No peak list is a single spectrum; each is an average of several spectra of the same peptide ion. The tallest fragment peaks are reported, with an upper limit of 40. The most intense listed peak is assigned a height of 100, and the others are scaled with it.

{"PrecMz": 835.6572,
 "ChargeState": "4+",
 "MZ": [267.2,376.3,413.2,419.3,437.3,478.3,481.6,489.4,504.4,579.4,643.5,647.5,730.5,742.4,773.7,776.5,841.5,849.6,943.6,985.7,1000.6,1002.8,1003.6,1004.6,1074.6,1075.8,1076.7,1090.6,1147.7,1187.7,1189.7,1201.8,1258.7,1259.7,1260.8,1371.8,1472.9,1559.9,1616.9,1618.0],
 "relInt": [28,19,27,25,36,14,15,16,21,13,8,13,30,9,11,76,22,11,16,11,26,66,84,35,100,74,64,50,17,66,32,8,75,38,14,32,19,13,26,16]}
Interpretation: EHLGIPEWQVFGGSWGSTLALAYSQEHPDK (confident, 99%)
Elemental formula: C153H219N39O46 | Share of listed intensity explained: 67% | Residues the ladder does not order: E1-H2, L3-G4, I5-P6, V10-F11, G12-W15, Y23-K30
Ion assignments: y9 1074.6 | y8 1003.6 | b7 776.5 | y11 1258.7 | y19^2 1002.8 | y10 1187.7 | b9 1090.6 | y11 iso1 1259.7 | b4 437.3 | y8 iso1 1004.6 | b10 or y22^2 1189.7 | y12 1371.8 | b2 267.2 | y15 1616.9 | b4-H2O 419.3 | y13 1472.9 | y15 iso1 1618.0 | b8^2 481.6 | y4-H2O 478.3 | y14 1559.9 | b6 647.5

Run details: Taxonomy: Zea mays. Which fragmentation method? HCD. The fragment scans are low resolution (about ±0.5 m/z).